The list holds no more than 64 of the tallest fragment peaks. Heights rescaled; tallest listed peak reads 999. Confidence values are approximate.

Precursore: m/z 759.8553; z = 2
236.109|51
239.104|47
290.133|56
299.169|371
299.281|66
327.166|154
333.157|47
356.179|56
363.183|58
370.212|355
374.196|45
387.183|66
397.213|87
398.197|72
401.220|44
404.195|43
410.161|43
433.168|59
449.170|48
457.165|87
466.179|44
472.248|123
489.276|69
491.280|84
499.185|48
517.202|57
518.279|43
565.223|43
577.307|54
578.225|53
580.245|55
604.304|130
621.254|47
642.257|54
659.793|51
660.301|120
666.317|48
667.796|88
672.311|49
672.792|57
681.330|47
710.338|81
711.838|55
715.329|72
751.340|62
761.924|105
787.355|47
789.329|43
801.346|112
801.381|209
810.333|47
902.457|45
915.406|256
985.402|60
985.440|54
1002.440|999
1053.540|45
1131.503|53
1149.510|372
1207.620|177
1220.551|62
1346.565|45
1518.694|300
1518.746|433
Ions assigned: 290.13 [int. STT], 299.17 [b3], 333.16 [int. NAF], 370.21 [b4], 397.21 [y3], 604.30 [b6], 667.80 [y12 2+], 715.33 [y13-H2O 2+], 751.34 [parent-NH3 2+], 915.41 [y8], 985.40 [y9-NH3], 1002.44 [y9], 1131.50 [y10-H2O], 1149.51 [y10], 1220.55 [y11]
Sequence: AINAFSNSTTN[+0.9840]SYK
Est. probability: 60%
Other contenders: AINAFSN[+0.9840]STTNSYK, 25%
Too few site-determining ions to place the modification firmly.
From protein: Glutamine synthetase (glnA, A0A0H3C9D7) | Location: 308-321 | Species: Caulobacter vibrioides | Neutral mass: 1517.696 Da

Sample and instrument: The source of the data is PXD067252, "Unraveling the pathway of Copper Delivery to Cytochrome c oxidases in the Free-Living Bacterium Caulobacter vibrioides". Sample source (organism): Caulobacter vibrioides NA1000. Recorded for this sample: strain: NA1000; material: whole cells. The digest was prepared with trypsin. Tandem mass spectra were obtained on timsTOF Pro.